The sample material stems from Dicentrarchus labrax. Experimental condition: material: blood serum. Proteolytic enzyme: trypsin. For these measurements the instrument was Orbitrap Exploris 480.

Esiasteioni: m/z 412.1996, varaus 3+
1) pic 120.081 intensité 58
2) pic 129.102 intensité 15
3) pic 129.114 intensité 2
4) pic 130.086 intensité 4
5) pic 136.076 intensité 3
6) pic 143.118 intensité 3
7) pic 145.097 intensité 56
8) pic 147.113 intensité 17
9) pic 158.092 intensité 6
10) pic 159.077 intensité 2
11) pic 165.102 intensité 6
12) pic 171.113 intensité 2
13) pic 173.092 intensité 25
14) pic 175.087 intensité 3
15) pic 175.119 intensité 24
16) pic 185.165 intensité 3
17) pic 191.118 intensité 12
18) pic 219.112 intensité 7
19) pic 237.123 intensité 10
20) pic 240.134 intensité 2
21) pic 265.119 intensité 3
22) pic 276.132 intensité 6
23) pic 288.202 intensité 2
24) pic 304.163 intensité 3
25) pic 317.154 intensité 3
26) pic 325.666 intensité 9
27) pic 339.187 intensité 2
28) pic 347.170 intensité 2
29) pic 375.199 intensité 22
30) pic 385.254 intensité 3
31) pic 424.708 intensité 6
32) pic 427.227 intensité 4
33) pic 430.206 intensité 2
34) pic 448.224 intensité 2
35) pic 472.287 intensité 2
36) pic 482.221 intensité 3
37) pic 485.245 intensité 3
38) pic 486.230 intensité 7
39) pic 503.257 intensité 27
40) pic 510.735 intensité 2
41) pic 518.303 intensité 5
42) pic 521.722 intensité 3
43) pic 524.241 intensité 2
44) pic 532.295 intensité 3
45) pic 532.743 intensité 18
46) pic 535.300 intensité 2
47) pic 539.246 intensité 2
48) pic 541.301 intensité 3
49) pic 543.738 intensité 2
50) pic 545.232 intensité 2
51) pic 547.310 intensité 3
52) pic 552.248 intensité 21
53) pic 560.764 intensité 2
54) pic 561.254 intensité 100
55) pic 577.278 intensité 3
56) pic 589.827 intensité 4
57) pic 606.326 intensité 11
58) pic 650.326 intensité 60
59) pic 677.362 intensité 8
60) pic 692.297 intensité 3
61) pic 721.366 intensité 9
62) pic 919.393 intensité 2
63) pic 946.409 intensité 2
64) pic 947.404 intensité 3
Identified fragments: 129.114 [imm R]; 143.118 [a2]; 158.092 [y1-NH3]; 171.113 [b2]; 175.119 [y1]; 288.202 [y2]; 424.708 [y6++]; 430.206 [int(GTN[Deamidated]R)]; 482.221 [y7++]; 532.743 [y8++]; 552.248 [y9-H2O++]; 561.254 [y9++]; 577.278 [y4]; 692.297 [y5]; 946.409 [y7-NH3]
Top candidate: LGTN[Deamidated]RDEC[Carbamidomethyl]IR (confidence 99%)
Chemical formula: C48H83N17O19S | Theoretical neutral mass: 1233.5772 Da | Backbone bonds with an ion: 8 of 9 | Protein's organism: Dicentrarchus labrax | Neutral mass: 1233.577 Da